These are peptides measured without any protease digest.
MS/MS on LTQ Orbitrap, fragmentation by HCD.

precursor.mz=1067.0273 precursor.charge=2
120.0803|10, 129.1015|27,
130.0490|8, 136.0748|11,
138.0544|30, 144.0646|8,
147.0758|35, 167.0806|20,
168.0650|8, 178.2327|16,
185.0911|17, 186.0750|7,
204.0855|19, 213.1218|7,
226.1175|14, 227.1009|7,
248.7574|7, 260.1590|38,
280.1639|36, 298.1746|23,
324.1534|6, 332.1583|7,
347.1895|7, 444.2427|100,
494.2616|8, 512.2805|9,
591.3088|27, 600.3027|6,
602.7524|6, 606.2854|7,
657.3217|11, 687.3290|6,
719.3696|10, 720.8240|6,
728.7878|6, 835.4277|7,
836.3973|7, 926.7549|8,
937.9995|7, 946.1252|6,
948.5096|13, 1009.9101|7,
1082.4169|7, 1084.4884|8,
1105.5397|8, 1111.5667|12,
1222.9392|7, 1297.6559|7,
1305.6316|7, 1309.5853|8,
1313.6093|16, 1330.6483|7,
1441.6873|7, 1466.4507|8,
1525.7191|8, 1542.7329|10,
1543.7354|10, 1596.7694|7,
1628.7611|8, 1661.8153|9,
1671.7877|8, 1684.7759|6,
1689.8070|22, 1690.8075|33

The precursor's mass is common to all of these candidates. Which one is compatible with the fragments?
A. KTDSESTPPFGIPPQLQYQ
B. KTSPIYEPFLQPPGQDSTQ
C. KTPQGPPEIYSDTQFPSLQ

It is C, KTPQGPPEIYSDTQFPSLQ.

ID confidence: 99%
Annotation:
imm F 120.0803
y1-NH3 130.0490
imm Y 136.0748
y1 147.0758
internal-PS-H2O 167.0806
internal-PS 185.0911
b2-NH3 213.1218
internal-PQ 226.1175
internal-PE 227.1009
y2 260.1590
internal-PSL-H2O 280.1639
internal-PSL 298.1746
internal-PPE 324.1534
internal-FPS 332.1583
y3 347.1895
y4 444.2427
b5 512.2805
y5 591.3088
internal-PPEIY 600.3027
internal-PQGPPE 606.2854
b12^2 657.3217
internal-PPEIYS 687.3290
y6 719.3696
b8 835.4277
b15-H2O^2 836.3973
b9 948.5096
b10 1111.5667
b14-NH3 1525.7191
b14 1542.7329
b14 iso1 1543.7354
a15 1661.8153
b15-H2O 1671.7877
b15 1689.8070
b15 iso1 1690.8075